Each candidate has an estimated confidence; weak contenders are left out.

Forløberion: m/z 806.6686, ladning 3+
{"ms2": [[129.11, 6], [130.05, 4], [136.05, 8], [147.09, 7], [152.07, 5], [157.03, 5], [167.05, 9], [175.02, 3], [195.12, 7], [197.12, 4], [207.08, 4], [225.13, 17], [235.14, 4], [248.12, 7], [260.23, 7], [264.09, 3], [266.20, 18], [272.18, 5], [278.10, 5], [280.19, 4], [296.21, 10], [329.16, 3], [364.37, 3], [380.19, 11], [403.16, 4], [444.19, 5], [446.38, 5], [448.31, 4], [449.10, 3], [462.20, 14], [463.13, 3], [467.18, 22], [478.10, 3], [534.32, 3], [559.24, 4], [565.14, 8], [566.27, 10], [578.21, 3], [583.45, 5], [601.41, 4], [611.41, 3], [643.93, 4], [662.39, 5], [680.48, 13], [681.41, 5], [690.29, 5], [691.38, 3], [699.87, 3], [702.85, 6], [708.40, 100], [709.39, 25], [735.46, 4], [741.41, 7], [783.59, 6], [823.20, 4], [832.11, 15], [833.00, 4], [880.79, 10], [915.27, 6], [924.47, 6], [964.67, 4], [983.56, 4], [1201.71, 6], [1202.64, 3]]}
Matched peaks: 147.09 (y1), 260.23 (y2), 446.38 (y4), 583.45 (y5), 680.48 (y6), 699.87 (y12^2+), 467.18 (y12^3+), 708.40 (y18^3+), 225.13 (b2), 296.21 (b3), 129.11 (y1-H2O), 566.27 (y5-NH3), 662.39 (y6-H2O), 1201.71 (y11-H3PO4), 601.41 (y11-H3PO4^2+), 207.08 (b2-H2O), 462.20 (b5-H3PO4), 559.24 (b6-H3PO4), 280.19 (b6-H3PO4^2+), 463.13 (b5-H3PO4 M+1), 681.41 (y6 M+1), 1202.64 (y11-H3PO4 M+1)
Peptide: HSAPS[Phospho]PPVS[Phospho]VGS[Phospho]EEHPHSVLK
Conf.: probable
Also possible: HSAPS[Phospho]PPVS[Phospho]VGSEEHPHS[Phospho]VLK (outside chance)
Chemical formula: C95H151N28O40P3 | Theoretical neutral mass: 2416.9855 Da | Precursor mass error: -0.6 ppm | Intensity explained: 50% | Bonds covered: 8 of 20 | Protein: Purine-rich element-binding protein gamma (Purg, Q8R4E6) | Location: 155-175 | Protein's organism: Mus musculus | Observed mass: 2416.984 Da | Order not fixed by the main ion series: H1-S2, P4-S9, V10-H15, S18-V19

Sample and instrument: The sample was prepared from Mus musculus. The instrument used was Orbitrap Fusion Lumos. Fragment tolerance: 0.5 m/z.